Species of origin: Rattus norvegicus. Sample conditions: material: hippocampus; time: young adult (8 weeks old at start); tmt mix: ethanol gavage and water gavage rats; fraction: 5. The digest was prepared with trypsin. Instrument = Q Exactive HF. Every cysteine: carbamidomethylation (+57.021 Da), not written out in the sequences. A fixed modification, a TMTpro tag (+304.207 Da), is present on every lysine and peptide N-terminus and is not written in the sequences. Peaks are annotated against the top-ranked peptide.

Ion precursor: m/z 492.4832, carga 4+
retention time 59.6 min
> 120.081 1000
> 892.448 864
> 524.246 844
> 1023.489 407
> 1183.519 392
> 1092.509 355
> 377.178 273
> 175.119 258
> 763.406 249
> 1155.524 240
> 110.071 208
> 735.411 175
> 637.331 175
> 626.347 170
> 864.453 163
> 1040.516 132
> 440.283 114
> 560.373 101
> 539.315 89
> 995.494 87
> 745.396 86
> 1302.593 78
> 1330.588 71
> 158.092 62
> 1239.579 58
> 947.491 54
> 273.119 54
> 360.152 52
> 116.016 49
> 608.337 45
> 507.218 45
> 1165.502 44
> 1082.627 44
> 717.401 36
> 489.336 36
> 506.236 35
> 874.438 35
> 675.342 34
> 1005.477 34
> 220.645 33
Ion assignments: 175.12 [y1 +R], 377.18 [y3 +SD], 524.25 [y4 +F], 637.33 [y5 +L], 539.32 [b2 +YA], 626.35 [b3 +S], 763.41 [b4 +H], 892.45 [b5 +E], 1023.49 [b6 +M], 1183.52 [b7 +C], 1330.59 [b8 +F], 158.09 [y1-17], 273.12 [y2-17], 360.15 [y3-17], 506.24 [y4-18], 507.22 [y4-17], 608.34 [b3-18], 745.40 [b4-18], 874.44 [b5-18], 1005.48 [b6-18], 1165.50 [b7-18], 440.28 [a1], 735.41 [a4], 864.45 [a5], 995.49 [a6], 1155.52 [a7], 1302.59 [a8], 110.07 [Imm-H], 120.08 [Imm-F]
Assignment: YASHEMCFLFSDR (99%)
Chemical formula: C81[13C]7H128N20[15N]2O25S2 | Mass error: -0.1 ppm | Explained intensity: 87% | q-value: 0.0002